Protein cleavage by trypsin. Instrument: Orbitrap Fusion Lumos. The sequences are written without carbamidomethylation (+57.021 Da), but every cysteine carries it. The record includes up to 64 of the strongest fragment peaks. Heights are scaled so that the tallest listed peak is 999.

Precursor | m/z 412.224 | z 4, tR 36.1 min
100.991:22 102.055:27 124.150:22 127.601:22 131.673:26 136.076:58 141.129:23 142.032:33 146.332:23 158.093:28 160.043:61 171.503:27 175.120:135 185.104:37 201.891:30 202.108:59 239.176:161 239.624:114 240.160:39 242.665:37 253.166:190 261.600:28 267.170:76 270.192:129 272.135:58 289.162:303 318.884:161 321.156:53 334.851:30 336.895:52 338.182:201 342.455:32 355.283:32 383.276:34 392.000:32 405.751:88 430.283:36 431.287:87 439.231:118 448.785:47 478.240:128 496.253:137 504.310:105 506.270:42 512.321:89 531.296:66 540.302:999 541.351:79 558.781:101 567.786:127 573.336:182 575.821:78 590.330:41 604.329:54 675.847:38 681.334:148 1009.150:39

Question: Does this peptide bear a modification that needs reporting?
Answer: No modification to report.

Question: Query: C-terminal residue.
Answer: That is arginine (R).

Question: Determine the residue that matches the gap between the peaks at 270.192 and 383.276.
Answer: Gap 113.084: leucine or isoleucine (L/I), residue mass 113.084.

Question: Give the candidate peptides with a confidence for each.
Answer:
1) LRLEAARPGDAGTYR | 99%

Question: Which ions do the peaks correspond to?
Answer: 102.055 imm E, 136.076 imm Y, 158.093 y(1)-NH3, 175.120 y(1), 239.624 y(4)-H2O²⁺, 253.166 b(2)-NH3, 270.192 b(2), 321.156 y(2)-NH3, 338.182 y(2), 355.283 a(3), 383.276 b(3), 405.751 b(7)²⁺, 439.231 y(3), 478.240 y(4)-H2O, 496.253 y(4), 512.321 b(4), 531.296 b(10)-H2O²⁺, 540.302 b(10)²⁺, 558.781 y(11)-H2O²⁺, 567.786 y(11)²⁺, 575.821 b(11)²⁺, 604.329 b(12)²⁺

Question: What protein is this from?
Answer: Immunoglobulin superfamily member 8 (IGSF8, Q969P0), residues 391 to 405.

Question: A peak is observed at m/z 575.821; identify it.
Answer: That's b(11)²⁺ at m/z 575.821, in other words the first 11 residues (LRLEAARPGDA), charge 2+.

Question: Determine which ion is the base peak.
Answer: Ion b(10)²⁺ is the peak at m/z 540.302: the first 10 residues (LRLEAARPGD), charge 2+.

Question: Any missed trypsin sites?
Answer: 1; cleavage was missed after R2.